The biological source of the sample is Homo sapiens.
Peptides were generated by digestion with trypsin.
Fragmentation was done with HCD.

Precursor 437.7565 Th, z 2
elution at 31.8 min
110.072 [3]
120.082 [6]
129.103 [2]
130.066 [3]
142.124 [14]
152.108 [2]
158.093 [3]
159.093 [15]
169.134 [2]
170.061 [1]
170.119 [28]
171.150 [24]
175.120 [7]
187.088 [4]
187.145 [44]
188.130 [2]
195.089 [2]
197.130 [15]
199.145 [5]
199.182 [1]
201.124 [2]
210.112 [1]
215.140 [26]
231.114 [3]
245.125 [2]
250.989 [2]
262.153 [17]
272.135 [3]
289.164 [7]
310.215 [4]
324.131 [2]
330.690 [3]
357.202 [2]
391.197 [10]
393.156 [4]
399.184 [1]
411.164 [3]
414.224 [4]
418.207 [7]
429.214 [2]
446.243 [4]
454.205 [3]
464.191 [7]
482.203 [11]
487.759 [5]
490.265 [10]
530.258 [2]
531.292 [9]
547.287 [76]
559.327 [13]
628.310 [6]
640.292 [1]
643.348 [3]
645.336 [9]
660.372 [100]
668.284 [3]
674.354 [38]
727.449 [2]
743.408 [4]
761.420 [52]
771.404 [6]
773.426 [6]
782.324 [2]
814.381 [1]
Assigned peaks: 175.120 [y1 +R]; 262.153 [y2 +S]; 391.197 [y3 +Q[+0.9840]]; 490.265 [y4 +V]; 547.287 [y5 +G]; 660.372 [y6 +L]; 330.690 [y6^2+]; 761.420 [y7 +T]; 215.140 [b2 +IT]; 158.093 [y1-NH3]; 245.125 [y2-NH3]; 530.258 [y5-NH3]; 643.348 [y6-NH3]; 743.408 [y7-H2O]; 197.130 [b2-H2O]; 310.215 [b3-H2O]; 187.145 [a2]
Interpretation: ITLGVQ[+0.9840]SR
Match probability: 99%
Mods: deamidation on Q6
Chemical formula: C37H67N11O13
Monoisotopic mass: 873.4920 Da
Error: +7.4 ppm
Intensity explained: 57%
Protein: Mitochondrial adenyl nucleotide antiporter SLC25A25 (SLC25A25, Q6KCM7)
Position in protein: 462-469
Organism: Homo sapiens
Precursor neutral mass: 873.498 Da
Order taken from the database: none